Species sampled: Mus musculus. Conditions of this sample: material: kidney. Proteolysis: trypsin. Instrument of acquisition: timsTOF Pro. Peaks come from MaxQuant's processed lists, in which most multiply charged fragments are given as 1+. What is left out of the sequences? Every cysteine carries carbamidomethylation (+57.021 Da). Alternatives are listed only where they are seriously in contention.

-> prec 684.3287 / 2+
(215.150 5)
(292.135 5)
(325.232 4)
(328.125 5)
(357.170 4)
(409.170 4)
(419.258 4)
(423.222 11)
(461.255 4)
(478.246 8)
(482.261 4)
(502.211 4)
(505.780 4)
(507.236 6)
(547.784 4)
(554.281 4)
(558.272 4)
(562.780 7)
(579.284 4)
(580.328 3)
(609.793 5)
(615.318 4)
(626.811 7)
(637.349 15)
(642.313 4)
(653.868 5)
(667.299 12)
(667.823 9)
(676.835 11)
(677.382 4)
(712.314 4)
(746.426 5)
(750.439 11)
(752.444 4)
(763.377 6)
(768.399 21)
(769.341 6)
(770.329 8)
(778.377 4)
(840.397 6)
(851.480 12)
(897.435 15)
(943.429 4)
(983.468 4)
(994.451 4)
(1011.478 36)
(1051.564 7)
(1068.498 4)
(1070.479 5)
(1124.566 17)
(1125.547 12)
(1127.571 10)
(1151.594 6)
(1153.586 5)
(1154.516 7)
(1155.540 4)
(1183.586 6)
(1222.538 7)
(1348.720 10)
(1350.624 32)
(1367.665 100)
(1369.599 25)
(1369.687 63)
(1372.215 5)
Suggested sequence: DQLNEMK(hib)EFK, 0.90
PTMs: hydroxyisobutyrylation on K7
Calculated monoisotopic mass: 1366.6439 Da
Backbone bonds with an ion: 7 of 9
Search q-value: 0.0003
Protein match: Microtubule-actin cross-linking factor 1, isoforms 6/7 (Macf1, Q69ZZ9)
Taxon: Mus musculus
Peak annotations:
423.222  y3
637.349  y4
768.399  y5
897.435  y6
1011.478  y7
1124.566  y8
562.780  y8(2+)
626.811  y9(2+)
994.451  y7-NH3
554.281  y8-NH3(2+)